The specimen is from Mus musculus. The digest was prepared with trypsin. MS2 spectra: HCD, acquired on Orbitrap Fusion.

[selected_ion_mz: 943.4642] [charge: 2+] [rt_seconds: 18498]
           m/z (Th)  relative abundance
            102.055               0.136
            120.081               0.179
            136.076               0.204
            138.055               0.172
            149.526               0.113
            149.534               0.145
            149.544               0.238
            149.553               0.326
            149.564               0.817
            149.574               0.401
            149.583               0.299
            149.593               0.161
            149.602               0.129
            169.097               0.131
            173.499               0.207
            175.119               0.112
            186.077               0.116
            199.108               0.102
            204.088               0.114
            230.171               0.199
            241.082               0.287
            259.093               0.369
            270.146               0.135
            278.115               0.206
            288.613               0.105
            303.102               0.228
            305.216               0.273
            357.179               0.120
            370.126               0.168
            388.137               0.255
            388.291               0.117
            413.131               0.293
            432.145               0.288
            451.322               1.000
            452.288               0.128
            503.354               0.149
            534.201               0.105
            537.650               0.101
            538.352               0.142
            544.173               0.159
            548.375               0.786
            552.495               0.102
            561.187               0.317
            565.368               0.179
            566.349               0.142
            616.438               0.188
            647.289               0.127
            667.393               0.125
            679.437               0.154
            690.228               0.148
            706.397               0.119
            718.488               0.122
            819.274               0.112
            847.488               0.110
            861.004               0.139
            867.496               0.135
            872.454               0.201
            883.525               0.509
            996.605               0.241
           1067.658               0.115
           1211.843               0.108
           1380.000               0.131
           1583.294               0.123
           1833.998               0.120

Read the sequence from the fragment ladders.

Precursor m/z 943.4642, charge 2+, neutral mass 1884.914 Da.

y-ion ladder, read starting at the C-terminus, from H2O plus a proton (19.018):
y1 451.322: +432.304 = K(+304.21)
y2 566.349: +115.027 = D
y3 679.437: +113.088 = L/I
y5 883.525: +204.088 = a gap, perhaps F + G
y6 996.605: +113.080 = L/I
From the last y ion up to MH+: 889.32 = a stretch of undetermined residues

b ladder as read from the N-terminus, with a proton (1.007) as the base:
b 303.102: +302.095 = a stretch of undetermined residues
b 432.145: +129.043 = E
b 561.187: +129.042 = E
b 690.228: +129.041 = E
b 819.274: +129.046 = E

Between the cleavages of b 819.274 and y 996.605, by the precursor mass: 71.05 = A

That gives {302.095}EEEEAL{204.088}LDK(+304.21); these steps do not settle the rest. L stands for leucine or isoleucine, which have the same mass.

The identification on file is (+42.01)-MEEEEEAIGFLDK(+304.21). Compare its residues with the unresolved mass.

302.095 Da is (+42.01)-ME, whose residues add up to 302.094.
204.088 Da is GF, whose residues add up to 204.090.
Total: 1884.899 Da calculated, 1884.914 Da from the precursor.

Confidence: 0.90
Peak labels: 102.055 is E immonium | 120.081 is F immonium | 303.102 is b(2) | 305.216 is cleaved tag | 370.126 is internal EEE-18 | 388.137 is internal EEE | 432.145 is b(3) | 451.322 is y(1) | 561.187 is b(4) | 566.349 is y(2) | 679.437 is y(3) | 690.228 is b(5) | 819.274 is b(6) | 883.525 is y(5) | 996.605 is y(6)